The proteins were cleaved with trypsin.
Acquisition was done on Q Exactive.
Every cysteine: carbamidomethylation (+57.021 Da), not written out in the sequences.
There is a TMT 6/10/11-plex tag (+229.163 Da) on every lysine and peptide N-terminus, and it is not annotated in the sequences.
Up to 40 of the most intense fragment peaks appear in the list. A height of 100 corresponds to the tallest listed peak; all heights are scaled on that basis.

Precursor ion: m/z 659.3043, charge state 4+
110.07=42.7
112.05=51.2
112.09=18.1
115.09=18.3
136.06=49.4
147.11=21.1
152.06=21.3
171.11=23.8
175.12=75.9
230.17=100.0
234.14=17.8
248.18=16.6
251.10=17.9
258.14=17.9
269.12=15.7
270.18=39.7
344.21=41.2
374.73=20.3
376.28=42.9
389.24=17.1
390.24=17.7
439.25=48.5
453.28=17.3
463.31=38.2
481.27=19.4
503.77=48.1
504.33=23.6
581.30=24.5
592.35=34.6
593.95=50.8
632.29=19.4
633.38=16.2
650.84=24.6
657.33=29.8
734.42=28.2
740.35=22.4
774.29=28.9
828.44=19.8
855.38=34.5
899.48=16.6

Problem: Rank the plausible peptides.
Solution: NHSGN[Deamidated]DERDEEDEERESK (confidence 0.95)

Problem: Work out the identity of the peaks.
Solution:
230.17,cleaved tag
593.95,y12^3
439.25,y5^2
503.77,y6^2
376.28,y1
110.07,imm. H
344.21,b1
463.31,y2
592.35,y3
855.38,b6
740.35,b5
374.73,y4^2
481.27,b2
632.29,y13^3
112.09,imm. R-NH3
453.28,a2

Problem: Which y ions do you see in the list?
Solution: y1, y2, y3, y4, y5, y6, y12 and y13.